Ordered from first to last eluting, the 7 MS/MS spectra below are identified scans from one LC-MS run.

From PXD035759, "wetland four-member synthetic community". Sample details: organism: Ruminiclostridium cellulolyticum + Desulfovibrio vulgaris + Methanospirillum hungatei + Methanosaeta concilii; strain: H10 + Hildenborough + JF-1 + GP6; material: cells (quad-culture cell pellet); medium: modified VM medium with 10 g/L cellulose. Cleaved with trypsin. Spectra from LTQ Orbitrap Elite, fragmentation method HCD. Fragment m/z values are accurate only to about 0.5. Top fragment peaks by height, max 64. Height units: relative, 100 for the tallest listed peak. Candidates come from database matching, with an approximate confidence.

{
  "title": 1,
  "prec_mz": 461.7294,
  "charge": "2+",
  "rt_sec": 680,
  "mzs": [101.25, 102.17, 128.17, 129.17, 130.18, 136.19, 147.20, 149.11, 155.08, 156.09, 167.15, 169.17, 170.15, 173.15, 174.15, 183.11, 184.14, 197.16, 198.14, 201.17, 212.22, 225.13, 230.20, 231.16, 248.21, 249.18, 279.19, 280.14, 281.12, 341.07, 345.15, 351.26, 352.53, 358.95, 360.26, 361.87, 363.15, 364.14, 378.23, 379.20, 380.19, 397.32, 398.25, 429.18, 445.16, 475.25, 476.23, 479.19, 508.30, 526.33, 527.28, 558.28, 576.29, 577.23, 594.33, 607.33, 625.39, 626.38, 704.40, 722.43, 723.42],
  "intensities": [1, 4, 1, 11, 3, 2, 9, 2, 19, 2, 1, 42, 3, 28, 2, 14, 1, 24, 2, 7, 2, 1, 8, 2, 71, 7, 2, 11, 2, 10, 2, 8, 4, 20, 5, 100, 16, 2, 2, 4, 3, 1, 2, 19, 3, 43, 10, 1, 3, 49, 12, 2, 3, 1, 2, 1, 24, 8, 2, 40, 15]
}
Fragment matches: 147.20 -> y1 +K, 248.21 -> y2 +T, 363.15 -> y3 +D, 526.33 -> y4 +Y, 625.39 -> y5 +V, 722.43 -> y6 +P, 361.87 -> y6^2, 201.17 -> b2 +EA, 397.32 -> b4 +PV, 129.17 -> y1-18, 230.20 -> y2-18, 508.30 -> y4-18, 704.40 -> y6-18, 183.11 -> b2-18, 280.14 -> b3-18, 379.20 -> b4-18, 102.17 -> a1, 173.15 -> a2, 136.19 -> imm. Y, 364.14 -> y3 iso1, 527.28 -> y4 iso1, 626.38 -> y5 iso1, 723.42 -> y6 iso1
Possible identities:
1. EAPVYDTK (99%)
Elemental formula: C41H63N9O15
Mass error: -0.1 ppm
Matched intensity: 63%
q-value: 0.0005
Observed mass: 921.444 Da

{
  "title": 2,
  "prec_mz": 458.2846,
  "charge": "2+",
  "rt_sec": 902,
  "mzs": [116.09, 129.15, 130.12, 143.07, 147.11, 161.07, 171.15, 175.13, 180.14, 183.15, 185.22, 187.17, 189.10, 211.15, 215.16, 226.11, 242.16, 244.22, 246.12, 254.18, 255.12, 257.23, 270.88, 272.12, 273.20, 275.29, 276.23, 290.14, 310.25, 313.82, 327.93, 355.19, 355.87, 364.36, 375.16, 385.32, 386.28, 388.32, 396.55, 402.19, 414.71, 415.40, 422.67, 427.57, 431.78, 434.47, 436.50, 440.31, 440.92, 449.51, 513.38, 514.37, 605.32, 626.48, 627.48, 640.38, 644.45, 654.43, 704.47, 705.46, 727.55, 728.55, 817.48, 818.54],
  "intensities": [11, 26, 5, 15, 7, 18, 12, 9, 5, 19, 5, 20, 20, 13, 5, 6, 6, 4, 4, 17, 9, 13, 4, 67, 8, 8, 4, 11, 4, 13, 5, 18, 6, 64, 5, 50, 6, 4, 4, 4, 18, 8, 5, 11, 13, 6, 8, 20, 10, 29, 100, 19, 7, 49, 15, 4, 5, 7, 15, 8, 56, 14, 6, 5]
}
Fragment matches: 175.13 -> y1 +R, 385.32 -> y3 +IP, 513.38 -> y4 +K, 626.48 -> y5 +I, 727.55 -> y6 +T, 364.36 -> y6^2, 414.71 -> y7^2 +T, 189.10 -> b2 +ST, 290.14 -> b3 +T, 644.45 -> b6 +IKI, 254.18 -> y2-18, 171.15 -> b2-18, 161.07 -> a2, 257.23 -> y4^2 or b5-18^2, 272.12 -> y2 or b3-18, 313.82 -> y5^2 or b6-18^2, 449.51 -> p-18^2, 386.28 -> y3 iso1, 514.37 -> y4 iso1, 627.48 -> y5 iso1, 728.55 -> y6 iso1
Possible identities:
1. STTIKIPR (99%)
Elemental formula: C40H74N12O12
Mass error: -0.3 ppm
Matched intensity: 62%
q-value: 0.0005
Observed mass: 914.555 Da

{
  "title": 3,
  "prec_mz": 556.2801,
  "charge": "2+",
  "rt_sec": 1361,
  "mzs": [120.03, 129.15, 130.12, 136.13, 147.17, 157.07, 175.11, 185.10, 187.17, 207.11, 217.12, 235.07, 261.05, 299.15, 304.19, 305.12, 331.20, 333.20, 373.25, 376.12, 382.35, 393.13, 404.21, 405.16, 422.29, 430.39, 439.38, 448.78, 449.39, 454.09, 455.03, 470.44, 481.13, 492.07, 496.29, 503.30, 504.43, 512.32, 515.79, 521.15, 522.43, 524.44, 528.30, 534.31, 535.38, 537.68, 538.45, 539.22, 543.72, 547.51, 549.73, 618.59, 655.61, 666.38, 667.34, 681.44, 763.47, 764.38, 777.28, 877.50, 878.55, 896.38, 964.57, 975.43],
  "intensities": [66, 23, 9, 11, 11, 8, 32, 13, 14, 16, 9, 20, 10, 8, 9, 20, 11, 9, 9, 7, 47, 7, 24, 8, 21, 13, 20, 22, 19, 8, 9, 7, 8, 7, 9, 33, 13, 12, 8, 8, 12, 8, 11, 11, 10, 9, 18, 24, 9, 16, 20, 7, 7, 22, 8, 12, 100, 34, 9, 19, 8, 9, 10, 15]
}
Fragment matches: 175.11 -> y1 +R, 333.20 -> y3 +AS, 404.21 -> y4 +A, 503.30 -> y5 +V, 666.38 -> y6 +Y, 763.47 -> y7 +P, 382.35 -> y7^2, 877.50 -> y8 +N, 439.38 -> y8^2, 964.57 -> y9 +S, 235.07 -> b2 +FS, 157.07 -> y1-18, 217.12 -> b2-18, 331.20 -> b3-18, 207.11 -> a2, 547.51 -> p-18^2, 136.13 -> imm. Y, 405.16 -> y4 iso1, 504.43 -> y5 iso1, 667.34 -> y6 iso1, 764.38 -> y7 iso1, 878.55 -> y8 iso1
Possible identities:
1. FSNPYVAASR (99%)
Elemental formula: C50H74N14O15
Mass error: -0.1 ppm
Matched intensity: 47%
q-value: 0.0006
Observed mass: 1110.546 Da

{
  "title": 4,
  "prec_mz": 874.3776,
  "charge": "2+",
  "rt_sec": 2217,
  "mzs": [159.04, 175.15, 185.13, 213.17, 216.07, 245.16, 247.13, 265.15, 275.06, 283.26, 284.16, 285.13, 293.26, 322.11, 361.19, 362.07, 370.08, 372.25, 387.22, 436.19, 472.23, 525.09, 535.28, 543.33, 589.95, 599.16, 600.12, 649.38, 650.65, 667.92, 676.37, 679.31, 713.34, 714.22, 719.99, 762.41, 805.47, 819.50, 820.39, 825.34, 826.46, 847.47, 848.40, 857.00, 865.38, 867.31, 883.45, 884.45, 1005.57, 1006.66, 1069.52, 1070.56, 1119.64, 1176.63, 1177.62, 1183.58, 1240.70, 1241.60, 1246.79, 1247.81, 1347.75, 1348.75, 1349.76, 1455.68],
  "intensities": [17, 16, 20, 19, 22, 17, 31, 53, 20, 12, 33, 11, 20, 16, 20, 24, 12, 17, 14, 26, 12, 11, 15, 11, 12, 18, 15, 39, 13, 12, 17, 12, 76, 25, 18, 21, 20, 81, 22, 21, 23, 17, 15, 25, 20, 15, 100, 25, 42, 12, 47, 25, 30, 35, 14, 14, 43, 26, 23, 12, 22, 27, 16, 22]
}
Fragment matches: 175.15 -> y1 +R, 322.11 -> y2 +M[Oxidation], 436.19 -> y3 +N, 599.16 -> y4 +Y, 713.34 -> y5 +N, 826.46 -> y6 +I, 883.45 -> y7 +G, 1069.52 -> y8 +W, 535.28 -> y8^2, 1183.58 -> y9 +N, 1240.70 -> y10 +G, 1455.68 -> y12 +SQ, 293.26 -> b2 +EY, 679.31 -> b6, 275.06 -> b2-18, 362.07 -> b3-18, 847.47 -> b7-18, 265.15 -> a2, 159.04 -> imm. W, 714.22 -> y5 iso1, 884.45 -> y7 iso1, 1070.56 -> y8 iso1, 1241.60 -> y10 iso1
Possible identities:
1. EYSQGNWGINYNM[Oxidation]R (99%)
Elemental formula: C75H106N22O25S
Mass error: -0.8 ppm
Matched intensity: 44%
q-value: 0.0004
Observed mass: 1746.741 Da

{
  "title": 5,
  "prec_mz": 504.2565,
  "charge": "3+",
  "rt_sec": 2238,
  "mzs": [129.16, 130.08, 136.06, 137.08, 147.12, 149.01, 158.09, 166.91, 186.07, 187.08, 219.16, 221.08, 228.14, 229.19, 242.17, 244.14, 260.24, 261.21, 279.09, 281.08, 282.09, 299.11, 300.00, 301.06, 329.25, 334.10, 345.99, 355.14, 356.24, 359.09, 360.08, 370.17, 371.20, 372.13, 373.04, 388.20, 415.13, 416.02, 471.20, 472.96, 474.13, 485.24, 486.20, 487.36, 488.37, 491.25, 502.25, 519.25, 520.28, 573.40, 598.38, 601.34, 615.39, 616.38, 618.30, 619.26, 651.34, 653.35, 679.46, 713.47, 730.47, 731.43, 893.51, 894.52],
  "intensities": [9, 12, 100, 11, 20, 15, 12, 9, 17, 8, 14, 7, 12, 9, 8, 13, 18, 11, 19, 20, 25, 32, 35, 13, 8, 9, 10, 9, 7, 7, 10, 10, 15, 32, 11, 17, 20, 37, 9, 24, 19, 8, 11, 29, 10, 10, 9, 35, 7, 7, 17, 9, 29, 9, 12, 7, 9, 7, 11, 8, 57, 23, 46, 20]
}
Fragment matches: 147.12 -> y1 +K, 260.24 -> y2 +I, 388.20 -> y3 +Q, 487.36 -> y4 +V, 244.14 -> y4^2, 615.39 -> y5 +Q, 730.47 -> y6 +D, 893.51 -> y7 +Y, 186.07 -> b2 +NA, 372.13 -> b4 +DA, 519.25 -> b5 +F, 618.30 -> b6 +V, 129.16 -> y1-18, 130.08 -> y1-17, 242.17 -> y2-18, 371.20 -> y3-17, 598.38 -> y5-17, 355.14 -> b4-17, 502.25 -> b5-17, 158.09 -> a2, 491.25 -> a5, 136.06 -> imm. Y, 373.04 -> b4 iso1, 488.37 -> y4 iso1, 520.28 -> b5 iso1, 616.38 -> y5 iso1, 731.43 -> y6 iso1, 894.52 -> y7 iso1
Possible identities:
1. NADAFVYDQVQIK (99%)
Elemental formula: C68H103N17O22
Mass error: +0.9 ppm
Matched intensity: 55%
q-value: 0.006
Observed mass: 1509.748 Da

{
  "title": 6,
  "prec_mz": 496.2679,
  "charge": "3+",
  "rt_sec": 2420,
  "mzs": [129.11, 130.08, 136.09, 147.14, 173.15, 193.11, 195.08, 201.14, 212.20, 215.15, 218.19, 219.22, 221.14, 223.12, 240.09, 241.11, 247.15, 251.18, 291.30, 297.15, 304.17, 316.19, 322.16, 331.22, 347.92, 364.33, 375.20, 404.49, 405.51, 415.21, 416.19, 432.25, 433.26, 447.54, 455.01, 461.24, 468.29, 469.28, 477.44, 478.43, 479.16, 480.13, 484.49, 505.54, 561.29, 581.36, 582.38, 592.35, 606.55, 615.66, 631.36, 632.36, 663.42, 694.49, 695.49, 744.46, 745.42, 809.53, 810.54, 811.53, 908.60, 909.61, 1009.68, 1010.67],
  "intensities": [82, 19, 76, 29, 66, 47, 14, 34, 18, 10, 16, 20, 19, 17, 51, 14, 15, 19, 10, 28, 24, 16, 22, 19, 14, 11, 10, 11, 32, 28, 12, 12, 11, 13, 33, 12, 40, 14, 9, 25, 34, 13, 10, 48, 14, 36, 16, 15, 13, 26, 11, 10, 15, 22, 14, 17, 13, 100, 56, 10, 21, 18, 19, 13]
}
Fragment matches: 147.14 -> y1 +K, 218.19 -> y2 +A, 331.22 -> y3 +L, 468.29 -> y4 +H, 581.36 -> y5 +L, 291.30 -> y5^2, 694.49 -> y6 +I, 347.92 -> y6^2, 809.53 -> y7 +D, 405.51 -> y7^2, 908.60 -> y8 +V, 455.01 -> y8^2, 1009.68 -> y9 +T, 505.54 -> y9^2, 615.66 -> y11^2 +GY, 129.11 -> y1-18, 201.14 -> y2-17, 240.09 -> b2-18, 297.15 -> b3-18, 461.24 -> b4-17, 561.29 -> b5-18, 136.09 -> imm. Y, 469.28 -> y4 iso1, 582.38 -> y5 iso1, 810.54 -> y7 iso1, 1010.67 -> y9 iso1
Possible identities:
1. EQGYTVDILHLAK (98%)
Elemental formula: C67H107N17O21
Mass error: -0.6 ppm
Matched intensity: 56%
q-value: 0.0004
Observed mass: 1485.782 Da

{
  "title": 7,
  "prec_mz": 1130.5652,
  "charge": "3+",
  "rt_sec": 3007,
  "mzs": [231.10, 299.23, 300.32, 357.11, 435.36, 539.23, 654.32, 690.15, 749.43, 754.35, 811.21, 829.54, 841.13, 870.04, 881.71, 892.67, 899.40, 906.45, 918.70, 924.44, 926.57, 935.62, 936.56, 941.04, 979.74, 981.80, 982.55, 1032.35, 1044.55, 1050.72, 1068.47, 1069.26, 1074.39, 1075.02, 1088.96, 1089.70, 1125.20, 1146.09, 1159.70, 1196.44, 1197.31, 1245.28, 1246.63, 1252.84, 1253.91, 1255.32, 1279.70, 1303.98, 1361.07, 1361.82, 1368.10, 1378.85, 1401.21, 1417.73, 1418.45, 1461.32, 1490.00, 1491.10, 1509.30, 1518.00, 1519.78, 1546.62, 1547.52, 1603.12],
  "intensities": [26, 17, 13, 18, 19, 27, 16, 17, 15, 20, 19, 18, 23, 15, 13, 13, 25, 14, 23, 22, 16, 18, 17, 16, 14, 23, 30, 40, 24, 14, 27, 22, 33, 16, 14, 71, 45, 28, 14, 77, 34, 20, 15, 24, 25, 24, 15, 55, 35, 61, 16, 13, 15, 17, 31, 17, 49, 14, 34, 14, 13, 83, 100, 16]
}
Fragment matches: 435.36 -> y3 +PYR, 749.43 -> y6 +SVK, 935.62 -> y8 +SV, 1050.72 -> y9 +D, 1279.70 -> y11 +ND, 1378.85 -> y12 +V, 690.15 -> y12^2, 754.35 -> y13^2 +E, 1088.96 -> y21^2, 1196.44 -> y23^2 +TI, 1252.84 -> y24^2 +I, 1361.07 -> y26^2 +DT, 1546.62 -> y31^2, 299.23 -> b3 +GLQ, 892.67 -> b20^2, 539.23 -> b7-18, 1518.00 -> y30^2 or b32-18^2
Possible identities:
1. GLQGGGSLDTITIDVGAGNGVEVNDDSVSVKPYR (90%)
Elemental formula: C143H233N41O54
Mass error: -0.3 ppm
Matched intensity: 26%
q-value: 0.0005
Observed mass: 3388.674 Da